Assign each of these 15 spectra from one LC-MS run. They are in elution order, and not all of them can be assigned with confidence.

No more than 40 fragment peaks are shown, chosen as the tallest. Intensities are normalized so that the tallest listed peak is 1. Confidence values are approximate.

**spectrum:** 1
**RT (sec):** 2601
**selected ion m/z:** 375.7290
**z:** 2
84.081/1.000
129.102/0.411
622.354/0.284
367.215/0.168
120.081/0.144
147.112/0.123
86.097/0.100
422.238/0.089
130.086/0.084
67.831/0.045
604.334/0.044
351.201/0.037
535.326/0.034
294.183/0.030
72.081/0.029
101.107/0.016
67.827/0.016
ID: KSIAGFK - very high, 99%
Backbone bonds with an ion: 6 of 6
Source protein: Large ribosomal subunit protein uL5 (rplE, Q88QM3)
Residues: 72-78
Species: Pseudomonas putida
Neutral mass: 749.443 Da
Labelled peaks:
84.081  immonium K-17
129.102  y1-18
622.354  y6
367.215  prec-17^2
120.081  immonium F
147.112  y1
86.097  immonium L/I
422.238  y4
130.086  y1-17
351.201  y3
535.326  y5
294.183  y2
101.107  a1

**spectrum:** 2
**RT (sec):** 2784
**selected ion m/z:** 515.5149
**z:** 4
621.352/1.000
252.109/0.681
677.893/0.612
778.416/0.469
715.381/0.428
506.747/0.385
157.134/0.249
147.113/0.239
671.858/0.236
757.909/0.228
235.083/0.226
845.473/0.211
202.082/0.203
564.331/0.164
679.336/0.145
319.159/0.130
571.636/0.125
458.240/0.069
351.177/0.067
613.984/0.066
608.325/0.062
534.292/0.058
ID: SNQNTC(cam)INQRPLVSKGDK - high, 90%
Backbone bonds with an ion: 8 of 17
Source protein: DNA-directed RNA polymerase subunit beta (rpoB, Q88QP2)
Residues: 764-781
Species: Pseudomonas putida
Neutral mass: 2058.030 Da
Labelled peaks:
621.352  y11^2
677.893  y12^2
147.113  y1
757.909  y13^2
202.082  b2
564.331  y10^2
319.159  y3
534.292  y5

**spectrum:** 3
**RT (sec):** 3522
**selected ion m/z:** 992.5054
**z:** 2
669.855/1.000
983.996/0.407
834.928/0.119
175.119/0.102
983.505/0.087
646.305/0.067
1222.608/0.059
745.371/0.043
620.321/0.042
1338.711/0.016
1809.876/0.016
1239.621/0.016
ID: SVEKSDVPALQNC(cam)PQRR - high, 90%
Backbone bonds with an ion: 4 of 16
Source protein: Small ribosomal subunit protein uS12 (rpsL, Q88QP0)
Residues: 15-31
Species: Pseudomonas putida
Neutral mass: 1982.996 Da
Labelled peaks:
669.855  y11^2
983.996  prec-17^2
834.928  y14^2
175.119  y1
983.505  prec-18^2
646.305  b6
1222.608  y10-17
745.371  b7
620.321  y10^2
1338.711  y11
1809.876  b16
1239.621  y10

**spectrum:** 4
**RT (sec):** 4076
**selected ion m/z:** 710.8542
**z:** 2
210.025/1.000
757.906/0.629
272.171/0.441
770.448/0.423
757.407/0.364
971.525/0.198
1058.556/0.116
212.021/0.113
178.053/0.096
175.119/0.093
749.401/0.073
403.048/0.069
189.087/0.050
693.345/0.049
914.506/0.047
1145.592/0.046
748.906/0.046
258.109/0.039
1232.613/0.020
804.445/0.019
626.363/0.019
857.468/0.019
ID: TSSSSGGSPASQLVR - very high, 99%
Backbone bonds with an ion: 8 of 14
Source protein: DNA helicase RecQ (recQ, Q88EE9)
Residues: 515-529
Species: Pseudomonas putida
Neutral mass: 1419.694 Da
Labelled peaks:
770.448  y7
971.525  y10
1058.556  y11
175.119  y1
189.087  b2
914.506  y9
1145.592  y12
258.109  b3-18
1232.613  y13
857.468  y8

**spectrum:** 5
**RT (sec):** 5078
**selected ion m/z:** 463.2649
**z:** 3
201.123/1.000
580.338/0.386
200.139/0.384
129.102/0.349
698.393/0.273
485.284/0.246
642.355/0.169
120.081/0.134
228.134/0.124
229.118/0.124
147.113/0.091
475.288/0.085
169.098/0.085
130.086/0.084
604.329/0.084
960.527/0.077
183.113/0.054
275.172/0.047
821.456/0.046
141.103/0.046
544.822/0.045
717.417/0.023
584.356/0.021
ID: DIAKDKLESLGAK - very high, 99%
Backbone bonds with an ion: 8 of 12
Source protein: DNA ligase (ligA, Q88F25)
Residues: 715-727
Species: Pseudomonas putida
Neutral mass: 1386.773 Da
Labelled peaks:
201.123  a2
580.338  y11^2
200.139  y2-18
129.102  y1-18
229.118  b2
147.113  y1
475.288  y5
130.086  y1-17
604.329  y6
960.527  y9
275.172  y3
544.822  y10^2
717.417  y7

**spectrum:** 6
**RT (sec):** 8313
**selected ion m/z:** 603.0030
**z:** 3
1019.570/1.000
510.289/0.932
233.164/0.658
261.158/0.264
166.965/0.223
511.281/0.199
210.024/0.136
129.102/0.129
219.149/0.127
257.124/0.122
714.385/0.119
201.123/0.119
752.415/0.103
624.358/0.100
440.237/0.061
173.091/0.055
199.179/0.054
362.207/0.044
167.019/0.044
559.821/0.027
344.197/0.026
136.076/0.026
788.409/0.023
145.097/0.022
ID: FITAQGAVPGIQLAHAGR - high, 90%
Backbone bonds with an ion: 8 of 17
Source protein: Xenobiotic reductase (PP_1478, Q88MU0)
Residues: 88-105
Species: Pseudomonas putida
Neutral mass: 1805.987 Da
Labelled peaks:
1019.570  y10
510.289  y10^2
233.164  a2
261.158  b2
511.281  y5
257.124  int. AQG
752.415  y7
624.358  y6
440.237  y4
173.091  int. TA
362.207  b3
559.821  y11^2
344.197  b3-18
145.097  int. TA-28

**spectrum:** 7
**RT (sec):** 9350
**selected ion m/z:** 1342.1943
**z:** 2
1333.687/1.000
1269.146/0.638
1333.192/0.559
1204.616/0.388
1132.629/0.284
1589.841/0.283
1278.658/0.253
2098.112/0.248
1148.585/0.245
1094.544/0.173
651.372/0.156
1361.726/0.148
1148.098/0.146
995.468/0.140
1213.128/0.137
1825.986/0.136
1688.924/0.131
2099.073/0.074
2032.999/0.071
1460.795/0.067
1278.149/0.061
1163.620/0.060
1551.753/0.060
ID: MQVNISGQHVEVTQPLRDYVLEK - very high, 99%
Backbone bonds with an ion: 11 of 22
Source protein: Ribosome hibernation promoting factor (hpf, P0A147)
Residues: 1-23
Species: Pseudomonas putida
Neutral mass: 2682.374 Da
Labelled peaks:
1333.687  prec-17^2
1269.146  b22^2
1333.192  prec-18^2
1204.616  b21^2
1132.629  y9
1589.841  y13
2098.112  y18
1094.544  b10
651.372  y5
1361.726  y11
1148.098  b20^2
995.468  b9
1825.986  y15
1688.924  y14
2032.999  b18
1460.795  y12
1551.753  b14

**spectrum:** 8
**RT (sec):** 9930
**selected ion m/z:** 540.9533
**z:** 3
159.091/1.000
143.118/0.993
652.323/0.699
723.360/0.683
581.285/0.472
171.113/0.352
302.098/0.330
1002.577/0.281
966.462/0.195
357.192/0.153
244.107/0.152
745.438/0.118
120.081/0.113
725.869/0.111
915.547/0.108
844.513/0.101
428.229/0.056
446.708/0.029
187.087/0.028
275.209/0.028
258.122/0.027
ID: AVADDFSAVDEIIKK - high, 90%
Backbone bonds with an ion: 6 of 14
Source protein: Octaprenyl diphosphate synthase (ispB, Q88Q11)
Residues: 9-23
Species: Pseudomonas putida
Neutral mass: 1619.838 Da
Labelled peaks:
143.118  a2
171.113  b2
302.098  int. ADD
1002.577  y9
745.438  y6
120.081  immonium F
725.869  y13^2
915.547  y8
844.513  y7
275.209  y2
Likely also present: LGWAAGMAFR, 2+, precursor 540.28. Ions: b3 357.192, b4 428.229, y5 581.285, y6 652.323, y7 723.360, y9 966.462

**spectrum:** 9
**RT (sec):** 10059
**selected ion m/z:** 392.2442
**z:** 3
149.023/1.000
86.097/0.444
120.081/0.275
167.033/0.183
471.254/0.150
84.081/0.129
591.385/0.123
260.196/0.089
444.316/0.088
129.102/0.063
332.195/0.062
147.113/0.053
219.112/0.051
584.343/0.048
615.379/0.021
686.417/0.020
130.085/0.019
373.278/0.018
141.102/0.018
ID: KQDVIFALLK - very high, 99%
Backbone bonds with an ion: 6 of 9
Source protein: Transcription termination factor Rho (rho, Q88CG7)
Residues: 31-40
Species: Pseudomonas putida
Neutral mass: 1173.711 Da
Labelled peaks:
86.097  immonium L/I
120.081  b2-18^2
471.254  b4
84.081  immonium K-17
591.385  y5
260.196  y2
444.316  y4
129.102  y1-18
332.195  int. IFA
147.113  y1
219.112  int. FA
584.343  b5
130.085  y1-17
373.278  y3

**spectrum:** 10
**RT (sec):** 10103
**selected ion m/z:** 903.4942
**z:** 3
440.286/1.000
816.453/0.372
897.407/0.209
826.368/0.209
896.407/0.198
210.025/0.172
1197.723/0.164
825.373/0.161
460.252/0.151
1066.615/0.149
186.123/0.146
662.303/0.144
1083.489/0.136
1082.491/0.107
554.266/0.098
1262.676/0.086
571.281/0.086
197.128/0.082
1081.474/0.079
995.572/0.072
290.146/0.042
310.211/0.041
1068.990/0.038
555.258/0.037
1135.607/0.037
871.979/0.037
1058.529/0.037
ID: GKTLDEAETIKNTQLAEELALPPVK - low, 60%
Neutral mass: 2707.461 Da
Labelled peaks:
440.286  y4
1066.615  y10
186.123  b2
995.572  y9
1058.529  b10

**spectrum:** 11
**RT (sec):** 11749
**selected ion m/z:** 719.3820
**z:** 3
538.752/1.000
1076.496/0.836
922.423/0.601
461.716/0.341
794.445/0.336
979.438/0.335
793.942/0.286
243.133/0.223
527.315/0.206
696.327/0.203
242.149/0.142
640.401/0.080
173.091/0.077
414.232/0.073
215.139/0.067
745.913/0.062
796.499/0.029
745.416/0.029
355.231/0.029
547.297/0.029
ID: TAIQLIVGLGNPGPEYEQTR - high, 90%
Backbone bonds with an ion: 9 of 19
Source protein: Peptidyl-tRNA hydrolase (pth, Q88PX8)
Residues: 2-21
Species: Pseudomonas putida
Neutral mass: 2155.124 Da
Labelled peaks:
538.752  y9^2
1076.496  y9
922.423  y7
461.716  y7^2
979.438  y8
527.315  b5
696.327  y5
242.149  int. IQ
640.401  b6
173.091  b2
414.232  b4
796.499  b8
355.231  int. IQL

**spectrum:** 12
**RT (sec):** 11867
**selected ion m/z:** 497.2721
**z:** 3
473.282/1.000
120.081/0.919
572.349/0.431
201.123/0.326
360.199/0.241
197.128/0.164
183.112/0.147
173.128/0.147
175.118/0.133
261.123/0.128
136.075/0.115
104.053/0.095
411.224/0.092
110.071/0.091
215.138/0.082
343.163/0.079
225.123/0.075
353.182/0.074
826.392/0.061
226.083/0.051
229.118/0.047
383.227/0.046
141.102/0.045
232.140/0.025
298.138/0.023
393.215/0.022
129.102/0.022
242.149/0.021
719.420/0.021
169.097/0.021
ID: EVSIIDNFVLQGR - very high, 99%
Backbone bonds with an ion: 7 of 12
Source protein: LolC (lolC, Q88KY5)
Residues: 124-136
Species: Pseudomonas putida
Neutral mass: 1488.794 Da
Labelled peaks:
473.282  y4
120.081  immonium F
572.349  y5
201.123  a2
360.199  y3
175.118  y1
411.224  b4-18
343.163  int. IDN
229.118  b2
232.140  y2
298.138  b3-18
242.149  int. LQ
719.420  y6

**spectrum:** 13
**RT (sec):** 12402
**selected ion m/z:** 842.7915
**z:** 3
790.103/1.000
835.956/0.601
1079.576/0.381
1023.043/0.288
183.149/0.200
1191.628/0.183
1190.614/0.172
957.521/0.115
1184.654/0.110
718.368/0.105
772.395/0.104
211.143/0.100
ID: GTPILMKDIREEAIQLGLNEASK - high, 90%
Backbone bonds with an ion: 7 of 22
Source protein: Fatty acid oxidation complex subunit alpha (fadB, Q88L02)
Residues: 337-359
Species: Pseudomonas putida
Neutral mass: 2525.353 Da
Labelled peaks:
790.103  y21^3
835.956  y15^2
1079.576  y19^2
1023.043  y18^2
183.149  int. PI-28
1190.614  b22^2
957.521  y17^2
1184.654  y21^2
718.368  y7
211.143  int. PI

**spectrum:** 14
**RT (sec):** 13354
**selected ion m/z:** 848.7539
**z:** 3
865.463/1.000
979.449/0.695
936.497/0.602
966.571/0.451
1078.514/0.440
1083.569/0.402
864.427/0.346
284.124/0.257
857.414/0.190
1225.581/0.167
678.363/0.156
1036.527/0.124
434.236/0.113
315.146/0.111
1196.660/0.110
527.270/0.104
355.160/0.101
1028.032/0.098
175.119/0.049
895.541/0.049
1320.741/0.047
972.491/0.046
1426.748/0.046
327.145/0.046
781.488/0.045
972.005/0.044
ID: ASWQEAASSSLTELFAPQIHQSR - high, 90%
Backbone bonds with an ion: 9 of 22
Source protein: Pyrroloquinoline-quinone synthase (pqqC, Q88QV6)
Residues: 135-157
Species: Pseudomonas putida
Neutral mass: 2543.240 Da
Labelled peaks:
865.463  y7
936.497  y8
1083.569  y9
1036.527  y19^2
315.146  int. WQ
1196.660  y10
527.270  y4
175.119  y1
1426.748  y12
327.145  b3-18
972.005  y18^2

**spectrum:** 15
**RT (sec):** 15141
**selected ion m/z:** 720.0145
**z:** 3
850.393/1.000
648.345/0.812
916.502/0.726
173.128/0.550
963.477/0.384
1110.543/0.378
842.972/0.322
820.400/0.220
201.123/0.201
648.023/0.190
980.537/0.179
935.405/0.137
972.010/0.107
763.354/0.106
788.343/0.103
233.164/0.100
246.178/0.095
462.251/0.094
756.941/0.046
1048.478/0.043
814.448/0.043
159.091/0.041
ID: AASESNLDFLFLSDWSEVK - very high, 99%
Backbone bonds with an ion: 9 of 18
Source protein: phosphoglycolate phosphatase (PP_1789, Q88LY7)
Residues: 181-199
Species: Pseudomonas putida
Neutral mass: 2157.022 Da
Labelled peaks:
850.393  y7
648.345  y5
173.128  int. LS-28
963.477  y8
1110.543  y9
201.123  int. LS
935.405  b9
763.354  y6
788.343  b8
246.178  y2
462.251  y4
1048.478  b10
159.091  immonium W

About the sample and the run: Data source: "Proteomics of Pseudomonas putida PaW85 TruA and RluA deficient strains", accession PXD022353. The sample was sourced from Pseudomonas putida KT2440. Digestion: trypsin. Recorded on LTQ Orbitrap XL.